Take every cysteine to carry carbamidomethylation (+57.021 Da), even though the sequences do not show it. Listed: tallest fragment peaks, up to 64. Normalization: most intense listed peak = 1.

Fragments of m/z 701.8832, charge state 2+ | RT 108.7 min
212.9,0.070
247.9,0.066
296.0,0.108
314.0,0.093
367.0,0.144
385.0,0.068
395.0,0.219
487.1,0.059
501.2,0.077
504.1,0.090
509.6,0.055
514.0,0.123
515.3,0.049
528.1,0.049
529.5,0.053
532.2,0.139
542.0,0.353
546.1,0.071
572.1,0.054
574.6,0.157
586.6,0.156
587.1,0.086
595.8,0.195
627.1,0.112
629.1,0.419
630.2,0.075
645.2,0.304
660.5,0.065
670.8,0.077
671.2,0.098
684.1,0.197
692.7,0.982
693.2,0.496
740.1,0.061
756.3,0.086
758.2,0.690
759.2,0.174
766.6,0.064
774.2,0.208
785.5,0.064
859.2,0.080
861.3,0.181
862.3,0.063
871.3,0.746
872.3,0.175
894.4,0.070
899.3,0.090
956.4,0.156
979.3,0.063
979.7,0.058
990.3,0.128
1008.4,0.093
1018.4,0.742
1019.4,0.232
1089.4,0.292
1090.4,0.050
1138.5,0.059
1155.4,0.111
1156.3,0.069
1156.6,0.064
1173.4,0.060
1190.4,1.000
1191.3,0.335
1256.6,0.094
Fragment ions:
247.9: y(2) +TK
395.0: y(3) +F
542.0: y(4) +F
629.1: y(5) +S
758.2: y(6) +E
871.3: y(7) +L
1018.4: y(8) +F
509.6: y(8)^2
1089.4: y(9) +A
1190.4: y(10) +T
595.8: y(10)^2
212.9: b(2) +LV
314.0: b(3) +T
385.0: b(4) +A
532.2: b(5) +F
645.2: b(6) +L
774.2: b(7) +E
861.3: b(8) +S
1008.4: b(9) +F
1155.4: b(10) +F
1256.6: b(11) +T
740.1: y(6)-H2O
1173.4: y(10)-NH3
586.6: y(10)-H2O^2
296.0: b(3)-H2O
367.0: b(4)-H2O
514.0: b(5)-H2O
627.1: b(6)-H2O
756.3: b(7)-H2O
990.3: b(9)-H2O
504.1: a(5)
692.7: parent-H2O^2
630.2: y(5) 13C
759.2: y(6) 13C
862.3: b(8) 13C
872.3: y(7) 13C
1019.4: y(8) 13C
1090.4: y(9) 13C
1156.3: b(10) 13C
1191.3: y(10) 13C
Putative IDs:
- LVTAFLESFFTK | 99%
Calculated mass: 1401.7544 Da; Error: -1.8 ppm; Intensity explained: 80%; Cleavages seen: 10 of 11; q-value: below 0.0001; Measured neutral mass: 1401.752 Da; Stretches of unproven order: L1-V2

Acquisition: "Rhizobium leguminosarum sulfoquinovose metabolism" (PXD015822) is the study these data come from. Origin (species): Rhizobium cf. leguminosarum. Experimental condition: material: whole cell lysate; treatment: sulfoquinovose. Protein cleavage by trypsin. Fragmentation was carried out by CID, with LTQ Orbitrap Elite as the instrument. Low-resolution MS/MS; allow 0.5 m/z on fragment masses.